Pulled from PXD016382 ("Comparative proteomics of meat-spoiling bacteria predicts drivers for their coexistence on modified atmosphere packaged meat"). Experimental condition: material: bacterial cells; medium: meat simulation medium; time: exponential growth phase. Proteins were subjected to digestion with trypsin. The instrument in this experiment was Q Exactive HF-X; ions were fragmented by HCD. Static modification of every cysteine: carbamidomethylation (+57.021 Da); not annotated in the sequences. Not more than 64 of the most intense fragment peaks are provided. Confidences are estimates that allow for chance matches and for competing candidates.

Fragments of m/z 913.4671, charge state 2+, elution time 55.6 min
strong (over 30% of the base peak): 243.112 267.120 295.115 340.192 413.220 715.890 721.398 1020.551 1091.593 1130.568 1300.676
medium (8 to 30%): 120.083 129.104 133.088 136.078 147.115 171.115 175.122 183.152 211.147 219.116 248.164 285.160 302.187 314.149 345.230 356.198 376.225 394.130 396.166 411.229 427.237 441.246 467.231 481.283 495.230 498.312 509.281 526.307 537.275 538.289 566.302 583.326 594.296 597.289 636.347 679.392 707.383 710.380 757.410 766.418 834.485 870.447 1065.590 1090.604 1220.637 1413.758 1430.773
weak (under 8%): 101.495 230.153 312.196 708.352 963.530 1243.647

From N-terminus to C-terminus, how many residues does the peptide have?
16 residues in total.

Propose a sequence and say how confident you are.
YMTPLEAGELPTFQTK (0.99)

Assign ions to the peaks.
m/z 120.083: imm. F
m/z 129.104: y1-H2O
m/z 136.078: imm. Y
m/z 147.115: y1
m/z 230.153: y2-H2O
m/z 248.164: y2
m/z 267.120: a2
m/z 295.115: b2
m/z 312.196: TPL internal
m/z 340.192: PLE internal
m/z 376.225: y3
m/z 396.166: b3
m/z 411.229: PLEA internal
m/z 707.383: y13-NH3 2+
m/z 715.890: y13 2+
m/z 721.398: y6
m/z 757.410: y14-H2O 2+
m/z 766.418: y14 2+
m/z 834.485: y7
m/z 963.530: y8
m/z 1020.551: y9
m/z 1091.593: y10
m/z 1220.637: y11
m/z 1413.758: y13-NH3
m/z 1430.773: y13
Looks chimeric with: VANQIGIPYYAVNFEK/2 at m/z 913.49, with b2 171.115, b3 285.160, b4 413.220, b5 526.307, y4 537.275, b6 583.326, y5 636.347, y7 870.447, y9 1130.568, y10 1243.647, y11 1300.676